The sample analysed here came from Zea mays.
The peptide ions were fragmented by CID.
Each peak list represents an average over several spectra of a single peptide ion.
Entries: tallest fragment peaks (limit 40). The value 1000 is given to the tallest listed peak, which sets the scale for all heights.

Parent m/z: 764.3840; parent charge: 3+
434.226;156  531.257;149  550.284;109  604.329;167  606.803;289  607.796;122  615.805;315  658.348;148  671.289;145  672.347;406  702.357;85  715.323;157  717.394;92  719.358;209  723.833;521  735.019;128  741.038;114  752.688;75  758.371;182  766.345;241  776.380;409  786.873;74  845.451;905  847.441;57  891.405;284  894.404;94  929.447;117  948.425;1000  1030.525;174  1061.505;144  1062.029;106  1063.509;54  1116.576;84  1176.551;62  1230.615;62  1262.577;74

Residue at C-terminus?
Arginine, i.e. R.

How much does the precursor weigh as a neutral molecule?
It comes to 2290.130 Da, via (m/z − 1.00728) × 3.

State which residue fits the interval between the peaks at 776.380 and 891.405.
Spacing 115.025 -> aspartate (D), residue mass 115.027.

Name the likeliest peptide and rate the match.
APVAQHLQPSSNLGDGN[+0.9840]GLSTAR [99%]

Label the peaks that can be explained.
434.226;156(y4)  531.257;149(y11 2+)  550.284;109(unassigned)  604.329;167(unassigned)  606.803;289(b12-H2O 2+)  607.796;122(unassigned)  615.805;315(b12 2+)  658.348;148(unassigned)  671.289;145(unassigned)  672.347;406(b13 2+)  702.357;85(unassigned)  715.323;157(y15-NH3 2+)  717.394;92(b7)  719.358;209(y7)  723.833;521(y15 2+)  735.019;128(unassigned)  741.038;114(unassigned)  752.688;75(unassigned)  758.371;182(b15 2+)  766.345;241(unassigned)  776.380;409(y8)  786.873;74(b16 2+)  845.451;905(b8)  847.441;57(unassigned)  891.405;284(y9)  894.404;94(unassigned)  929.447;117(b19 2+)  948.425;1000(y10)  1030.525;174(unassigned)  1061.505;144(y11)  1062.029;106(unassigned)  1063.509;54(unassigned)  1116.576;84(b11)  1176.551;62(unassigned)  1230.615;62(b12)  1262.577;74(y13)

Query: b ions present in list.
b7, b8, b11, b12, b13, b15, b16 and b19.